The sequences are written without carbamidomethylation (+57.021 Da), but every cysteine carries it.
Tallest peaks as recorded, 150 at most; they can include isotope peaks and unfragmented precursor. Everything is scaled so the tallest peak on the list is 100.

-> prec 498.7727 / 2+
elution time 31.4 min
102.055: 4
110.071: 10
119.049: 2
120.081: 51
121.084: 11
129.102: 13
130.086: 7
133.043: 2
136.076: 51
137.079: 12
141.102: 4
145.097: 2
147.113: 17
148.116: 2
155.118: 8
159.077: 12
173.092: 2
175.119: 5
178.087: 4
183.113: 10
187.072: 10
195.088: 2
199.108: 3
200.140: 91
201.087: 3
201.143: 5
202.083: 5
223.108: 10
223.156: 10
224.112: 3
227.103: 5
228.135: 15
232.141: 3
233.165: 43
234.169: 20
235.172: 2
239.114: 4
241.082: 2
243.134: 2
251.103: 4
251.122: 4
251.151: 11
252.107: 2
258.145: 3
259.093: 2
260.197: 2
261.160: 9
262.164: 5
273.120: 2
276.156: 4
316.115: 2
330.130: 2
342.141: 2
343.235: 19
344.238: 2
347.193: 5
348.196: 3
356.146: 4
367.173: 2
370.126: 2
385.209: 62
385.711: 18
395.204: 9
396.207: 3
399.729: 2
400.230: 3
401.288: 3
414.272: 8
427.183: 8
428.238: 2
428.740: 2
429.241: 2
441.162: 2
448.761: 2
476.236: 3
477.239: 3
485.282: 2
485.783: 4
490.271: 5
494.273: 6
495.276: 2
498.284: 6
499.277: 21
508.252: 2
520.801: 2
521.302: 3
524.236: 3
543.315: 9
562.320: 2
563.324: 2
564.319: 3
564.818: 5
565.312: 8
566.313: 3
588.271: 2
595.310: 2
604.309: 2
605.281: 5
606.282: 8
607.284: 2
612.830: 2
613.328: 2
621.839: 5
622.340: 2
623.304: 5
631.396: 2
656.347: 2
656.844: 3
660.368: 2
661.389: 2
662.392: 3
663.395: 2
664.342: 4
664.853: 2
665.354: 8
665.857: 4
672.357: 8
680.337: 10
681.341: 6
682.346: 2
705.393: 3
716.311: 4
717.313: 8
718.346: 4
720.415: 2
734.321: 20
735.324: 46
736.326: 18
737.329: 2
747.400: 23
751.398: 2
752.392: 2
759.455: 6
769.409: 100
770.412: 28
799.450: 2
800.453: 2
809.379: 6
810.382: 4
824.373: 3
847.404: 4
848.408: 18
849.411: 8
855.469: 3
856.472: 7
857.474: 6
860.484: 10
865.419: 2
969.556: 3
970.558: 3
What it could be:
* NIPEEAPVK [99%]
Mods: none
Formula: C44H73N11O15
Calculated mass: 995.5288 Da
Precursor mass error: +2.1 ppm
Matched intensity: 35%
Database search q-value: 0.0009
Protein match: NAD(P) transhydrogenase, mitochondrial (LOC100766566, A0A8C2MVI4)
Organism: Cricetulus griseus
Neutral mass: 995.531 Da
Fragment ions: 147.113 is y1; 343.235 is y3; 414.272 is y4; 543.315 is y5; 672.357 is y6; 769.409 is y7; 385.209 is y7²⁺; 228.135 is b2; 129.102 is y1-H2O; 130.086 is y1-NH3; 751.398 is y7-H2O; 200.140 is a2; 330.130 is internal-EEA; 356.146 is internal-PEE; 427.183 is internal-PEEA; 524.236 is internal-PEEAP; 623.304 is internal-PEEAPV; 102.055 is Imm-E; 148.116 is y1 iso1; 201.143 is a2 iso1; 344.238 is y3 iso1; 385.711 is y7²⁺ iso1; 770.412 is y7 iso1
Probable second peptide in the scan: DAEDAVYGR (2+, m/z 498.23): 175.119 is y1; 187.072 is b2; 232.141 is y2; 316.115 is b3; 395.204 is y3; 494.273 is y4; 565.312 is y5; 680.337 is y6; 809.379 is y7

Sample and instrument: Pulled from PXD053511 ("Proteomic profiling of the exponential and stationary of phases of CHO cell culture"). Organism(s): Cricetulus griseus. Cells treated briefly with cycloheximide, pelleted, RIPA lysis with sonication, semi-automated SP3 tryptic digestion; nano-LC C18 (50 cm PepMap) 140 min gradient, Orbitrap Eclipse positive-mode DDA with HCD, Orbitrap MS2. Experimental condition: strain: CHO-K1GS (non-antibody producing); material: cell pellet; medium: CD FortiCHO with 4 mM L-glutamine; treatment: cycloheximide before harvest; dose: 100 µg/ml for 5 min; time: 96 h (exponential phase). Proteins were subjected to digestion with trypsin. Run on Orbitrap Eclipse, fragmented with HCD.